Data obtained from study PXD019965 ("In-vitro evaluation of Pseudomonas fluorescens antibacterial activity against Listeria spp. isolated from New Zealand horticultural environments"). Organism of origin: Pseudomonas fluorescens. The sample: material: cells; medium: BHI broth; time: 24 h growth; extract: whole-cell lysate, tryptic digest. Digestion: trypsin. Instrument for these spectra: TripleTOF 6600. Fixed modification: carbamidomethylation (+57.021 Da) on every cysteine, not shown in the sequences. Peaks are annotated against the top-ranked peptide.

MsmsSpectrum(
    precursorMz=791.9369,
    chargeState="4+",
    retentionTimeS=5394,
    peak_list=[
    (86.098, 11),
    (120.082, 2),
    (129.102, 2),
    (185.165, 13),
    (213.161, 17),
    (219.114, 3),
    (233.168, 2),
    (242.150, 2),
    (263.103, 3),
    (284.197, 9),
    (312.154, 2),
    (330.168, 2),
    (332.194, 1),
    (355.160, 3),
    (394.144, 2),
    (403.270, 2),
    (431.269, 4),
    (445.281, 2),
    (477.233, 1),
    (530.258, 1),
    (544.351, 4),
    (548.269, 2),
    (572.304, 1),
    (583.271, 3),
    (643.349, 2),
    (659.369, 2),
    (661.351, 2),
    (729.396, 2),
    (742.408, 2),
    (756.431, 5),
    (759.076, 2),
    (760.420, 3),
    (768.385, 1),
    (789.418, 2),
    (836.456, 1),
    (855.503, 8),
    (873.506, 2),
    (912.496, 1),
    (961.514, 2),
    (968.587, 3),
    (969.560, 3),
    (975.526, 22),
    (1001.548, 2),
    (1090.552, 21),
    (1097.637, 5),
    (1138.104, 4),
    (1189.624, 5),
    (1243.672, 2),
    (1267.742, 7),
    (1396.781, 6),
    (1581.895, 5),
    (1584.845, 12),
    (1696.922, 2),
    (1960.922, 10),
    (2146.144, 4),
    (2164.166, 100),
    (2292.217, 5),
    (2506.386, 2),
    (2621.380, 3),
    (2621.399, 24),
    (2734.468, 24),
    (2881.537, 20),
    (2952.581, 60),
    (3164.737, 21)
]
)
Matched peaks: 86.10 [imm(L/I)], 120.08 [imm(F)], 129.10 [y1-H2O], 185.17 [a2], 213.16 [b2], 219.11 [int AF], 242.15 [int LQ], 284.20 [b3], 312.15 [int IDT-H2O], 330.17 [int IDT], 355.16 [int QPE], 403.27 [a4], 431.27 [b4], 445.28 [int LAFI], 477.23 [int FIDT], 544.35 [b5], 583.27 [int PEQID], 659.37 [b6], 742.41 [b7-H2O], 756.43 [y7], 760.42 [b7], 855.50 [y8], 873.51 [b8], 968.59 [y9], 1001.55 [b9], 1090.55 [b20-NH3(2+)], 1097.64 [y10], 1138.10 [y21-NH3(2+)], 1267.74 [y12], 1396.78 [y13], 1581.90 [y15], 1696.92 [y16], 2146.14 [y20-H2O], 2164.17 [y20], 2292.22 [y21], 2506.39 [y23], 2621.38 [y24], 2734.47 [y25], 2881.54 [y26], 2952.58 [y27], 3164.74 [precursor]
ID: VLAFIDTLQPEQIDGKEGIEIVTRPGTPK
Estimated confidence: 99%
Modified residues: none
Bond coverage: 16 of 28
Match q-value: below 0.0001
Protein's organism: Pseudomonas fluorescens
Order not shown by the fragments: V1-L2, P10-I13, G15-K16, G18-I19, T23-K29